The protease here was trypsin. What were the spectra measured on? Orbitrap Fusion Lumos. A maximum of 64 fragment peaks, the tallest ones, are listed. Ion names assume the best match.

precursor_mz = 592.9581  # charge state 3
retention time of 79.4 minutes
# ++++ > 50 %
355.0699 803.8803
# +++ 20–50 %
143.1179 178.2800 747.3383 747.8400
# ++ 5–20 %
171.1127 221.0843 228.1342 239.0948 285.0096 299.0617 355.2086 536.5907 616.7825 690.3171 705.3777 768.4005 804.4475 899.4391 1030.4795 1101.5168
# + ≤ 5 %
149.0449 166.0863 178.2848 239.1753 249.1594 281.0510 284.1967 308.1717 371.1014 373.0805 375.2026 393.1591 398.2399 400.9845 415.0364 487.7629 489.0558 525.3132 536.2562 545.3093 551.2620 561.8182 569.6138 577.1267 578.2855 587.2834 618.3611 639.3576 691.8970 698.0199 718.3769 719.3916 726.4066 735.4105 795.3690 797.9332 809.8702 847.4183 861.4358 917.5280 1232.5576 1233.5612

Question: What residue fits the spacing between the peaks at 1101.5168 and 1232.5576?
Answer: Delta = 131.0408; match: methionine (M) (residue mass 131.0405).

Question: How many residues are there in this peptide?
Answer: Residues: 16.

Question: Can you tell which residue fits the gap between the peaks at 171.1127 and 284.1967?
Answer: Difference 113.0840, in line with leucine or isoleucine (L/I) (residue mass 113.0841).

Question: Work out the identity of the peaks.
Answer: y(3)+ +HAK (355.2086), y(5)+ +AV (525.3132), y(6)+ +N (639.3576), y(7)+ +E (768.4005), y(8)+ +M (899.4391), y(9)+ +M (1030.4795), y(10)+ +A (1101.5168), y(10)++ (551.2620), y(11)+ +M (1232.5576), y(11)++ (616.7825), y(12)++ +F (690.3171), y(13)++ +N (747.3383), y(14)++ +L (803.8803), y(14)+++ (536.2562), b(2)+ +AV (171.1127), b(3)+ +L (284.1967), b(4)+ +N (398.2399), b(5)+ +F (545.3093), y(14)-NH3++ (795.3690), a(2)+ (143.1179), precursor-NH3+++ (587.2834), LN internal (228.1342), AVH internal (308.1717), LNF internal (375.2026), NFM internal (393.1591), y(14)+++ iso1 (536.5907), y(13)++ iso1 (747.8400), y(11)+ iso1 (1233.5612)

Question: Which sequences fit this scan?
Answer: AVLNFMAMMENAVHAK
Match confidence: 0.99